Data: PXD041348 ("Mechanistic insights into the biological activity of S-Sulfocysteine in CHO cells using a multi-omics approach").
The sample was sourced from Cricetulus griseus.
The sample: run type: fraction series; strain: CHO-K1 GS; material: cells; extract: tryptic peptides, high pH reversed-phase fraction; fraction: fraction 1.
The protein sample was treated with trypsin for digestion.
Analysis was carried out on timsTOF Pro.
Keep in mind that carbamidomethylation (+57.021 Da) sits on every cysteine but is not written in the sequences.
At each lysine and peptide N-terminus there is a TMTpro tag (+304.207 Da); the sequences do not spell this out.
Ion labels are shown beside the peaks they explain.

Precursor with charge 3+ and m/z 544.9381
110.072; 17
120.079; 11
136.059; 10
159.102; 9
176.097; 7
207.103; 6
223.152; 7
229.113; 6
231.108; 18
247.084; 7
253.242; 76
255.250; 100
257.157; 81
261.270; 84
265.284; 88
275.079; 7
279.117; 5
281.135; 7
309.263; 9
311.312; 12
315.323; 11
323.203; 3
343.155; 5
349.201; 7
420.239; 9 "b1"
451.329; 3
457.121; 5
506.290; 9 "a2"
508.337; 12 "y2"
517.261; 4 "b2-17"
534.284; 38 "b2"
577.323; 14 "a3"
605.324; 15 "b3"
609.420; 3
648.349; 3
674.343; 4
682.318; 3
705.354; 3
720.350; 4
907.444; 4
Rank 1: DNACNDMGK - 0.90
Calculated monoisotopic mass: 1631.7893 Da
Explained intensity: 14%
Observed mass: 1631.792 Da
Residues the ladder does not order: C4-M7, G8-K9